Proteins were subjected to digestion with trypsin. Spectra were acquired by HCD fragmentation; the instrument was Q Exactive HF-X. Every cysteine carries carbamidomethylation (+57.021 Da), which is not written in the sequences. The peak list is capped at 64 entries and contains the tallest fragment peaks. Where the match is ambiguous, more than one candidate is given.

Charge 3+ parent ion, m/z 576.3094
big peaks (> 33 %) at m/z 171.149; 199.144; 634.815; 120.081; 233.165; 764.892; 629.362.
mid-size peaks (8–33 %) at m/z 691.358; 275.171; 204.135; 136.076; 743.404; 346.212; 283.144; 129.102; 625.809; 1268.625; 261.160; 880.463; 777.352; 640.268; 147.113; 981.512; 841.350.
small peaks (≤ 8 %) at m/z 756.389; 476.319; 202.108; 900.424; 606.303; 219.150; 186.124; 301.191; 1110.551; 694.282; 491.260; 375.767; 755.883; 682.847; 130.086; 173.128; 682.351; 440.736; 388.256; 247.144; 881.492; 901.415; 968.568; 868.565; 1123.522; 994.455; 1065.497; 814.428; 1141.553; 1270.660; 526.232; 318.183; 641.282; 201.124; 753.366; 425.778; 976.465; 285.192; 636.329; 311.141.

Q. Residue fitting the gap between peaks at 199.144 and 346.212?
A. The gap is 147.068, which matches phenylalanine (F), residue mass 147.068.

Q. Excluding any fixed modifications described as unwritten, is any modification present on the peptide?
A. No, nothing to report.

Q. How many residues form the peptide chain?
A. Residues: 17.

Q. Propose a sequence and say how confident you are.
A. VVFIGTETHNPGSIAGK
Confidence: secure

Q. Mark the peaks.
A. 147.113 y1 | 204.135 y2 | 275.171 y3 | 388.256 y4 | 629.362 y7 | 743.404 y8 | 880.463 y9 | 440.736 y9^2 | 981.512 y10 | 491.260 y10^2 | 1110.551 y11 | 606.303 y12^2 | 1268.625 y13 | 634.815 y13^2 | 691.358 y14^2 | 764.892 y15^2 | 814.428 y16^2 | 199.144 b2 | 346.212 b3 | 129.102 y1-18 | 130.086 y1-17 | 186.124 y2-18 | 625.809 y13-18^2 | 682.351 y14-18^2 | 682.847 y14-17^2 | 755.883 y15-18^2 | 171.149 a2 | 173.128 int. SI-28 | 201.124 int. SI | 219.150 int. VF-28 | 233.165 int. FI-28 | 247.144 int. VF | 261.160 int. FI | 318.183 int. FIG | 120.081 imm. F | 756.389 y15-18^2 M+1

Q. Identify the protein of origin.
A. protochlorophyllide reductase (POR, D8LBZ8), residues 219 to 235.